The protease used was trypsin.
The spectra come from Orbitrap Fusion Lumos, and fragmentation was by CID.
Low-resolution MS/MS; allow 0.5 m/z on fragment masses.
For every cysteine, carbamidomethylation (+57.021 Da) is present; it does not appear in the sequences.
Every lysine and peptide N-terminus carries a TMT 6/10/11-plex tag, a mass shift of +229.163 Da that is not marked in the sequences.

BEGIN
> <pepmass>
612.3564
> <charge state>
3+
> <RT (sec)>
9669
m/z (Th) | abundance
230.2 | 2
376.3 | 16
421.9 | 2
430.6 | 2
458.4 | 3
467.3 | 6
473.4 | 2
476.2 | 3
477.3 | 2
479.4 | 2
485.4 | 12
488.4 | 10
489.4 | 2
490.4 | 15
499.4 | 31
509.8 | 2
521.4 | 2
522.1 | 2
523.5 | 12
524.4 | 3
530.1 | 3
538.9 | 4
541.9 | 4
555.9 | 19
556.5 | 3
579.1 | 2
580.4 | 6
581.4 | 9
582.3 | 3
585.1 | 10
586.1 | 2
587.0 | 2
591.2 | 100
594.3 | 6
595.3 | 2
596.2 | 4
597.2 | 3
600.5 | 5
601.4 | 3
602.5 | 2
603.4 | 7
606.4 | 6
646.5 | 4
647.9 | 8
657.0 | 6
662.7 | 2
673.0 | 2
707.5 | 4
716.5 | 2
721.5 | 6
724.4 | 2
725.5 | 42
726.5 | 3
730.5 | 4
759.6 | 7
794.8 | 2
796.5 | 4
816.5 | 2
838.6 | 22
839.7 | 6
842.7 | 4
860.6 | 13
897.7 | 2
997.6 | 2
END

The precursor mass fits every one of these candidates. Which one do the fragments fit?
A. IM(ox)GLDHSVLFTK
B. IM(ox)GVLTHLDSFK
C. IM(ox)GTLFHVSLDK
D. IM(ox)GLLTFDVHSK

Final answer: B, IM(ox)GVLTHLDSFK. b and y ions matched: 6 for A, 17 for B, 7 for C and 5 for D.

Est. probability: 0.99
Matched peaks:
* 725.5 = y4
* 499.4 = b7++
* 838.6 = y5
* 555.9 = b8++
* 376.3 = y1
* 490.4 = b2
* 860.6 = b6
* 523.5 = y2
* 488.4 = y6++
* 647.9 = b10-H2O++
* 759.6 = b5
* 657.0 = b10++
* 839.7 = y5 13C
* 646.5 = b4
* 707.5 = y4-H2O
* 538.9 = y7++
* 730.5 = b11++
* 726.5 = y4 13C
* 524.4 = y2 13C
* 997.6 = b7